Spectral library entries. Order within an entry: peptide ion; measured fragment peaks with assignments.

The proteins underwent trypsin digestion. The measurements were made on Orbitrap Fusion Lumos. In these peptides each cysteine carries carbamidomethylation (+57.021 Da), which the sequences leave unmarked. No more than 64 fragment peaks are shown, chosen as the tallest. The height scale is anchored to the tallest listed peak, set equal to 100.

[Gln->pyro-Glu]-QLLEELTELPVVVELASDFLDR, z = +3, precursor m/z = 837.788
159.092 40
166.968 19
169.134 30
175.119 53 y1
178.055 16
197.129 50 a2
201.123 21 internal VE-CO
210.025 14
215.139 33 internal LT
225.124 22 b2
229.120 22 internal VE
231.098 18 internal TE
243.134 80 internal LE
259.093 60 internal EE
281.402 14
296.198 46 internal PVV
326.173 31 internal ELT-H2O
334.177 16
338.209 63 b3
344.182 39 internal ELT
347.224 22
354.169 22 internal LEE-H2O
355.277 18
372.179 55 internal LEE
379.199 36
409.287 16
467.250 50 b4
509.771 20
525.307 17
540.307 16
550.302 55 y4
551.297 19
596.294 50 b5
665.327 50 y5
689.383 18
704.876 18
752.359 100 y6
792.415 21 b7-H2O
810.408 21
823.397 92 y7
861.451 15
921.461 21 b8-H2O
936.477 60 y8
1022.507 19
1065.526 59 y9
1164.587 59 y10
1263.649 41 y11
1265.682 19
1371.793 26
1459.780 54 y13
1460.785 69 y13 iso1
Confidence in the match: 0.90

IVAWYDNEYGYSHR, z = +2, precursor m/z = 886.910
147.112 3
156.251 3
159.092 11 immonium W
163.055 3
173.615 3
175.119 12 y1
175.136 3
178.303 11
185.131 3
185.166 9 a2
187.145 11
193.273 3
213.161 13 b2
215.139 12
221.171 3
223.109 44
228.670 3
229.118 3
243.135 4
251.103 39
258.125 6
284.199 6 b3
293.110 4
298.177 4
344.184 7
380.150 43
399.207 4 y3
462.203 5
475.227 14
479.226 13
588.313 6
592.320 5
619.301 7 y5
647.521 4
675.349 5
689.365 20
690.359 7
697.370 4
697.878 5
732.458 4
782.362 10 y6
783.353 5
802.445 16
803.437 6
901.514 6
911.409 5 y7
988.500 19
1025.446 9 y8
1026.447 10 y8 iso1
1099.500 4
1117.539 8
1140.475 16 y9
1183.633 5
1216.613 5
1280.662 100
1303.544 16 y10
1345.657 5
1394.748 5
1419.736 8
1560.642 6 y12
1561.644 7 y12 iso1
Confidence in the match: 0.99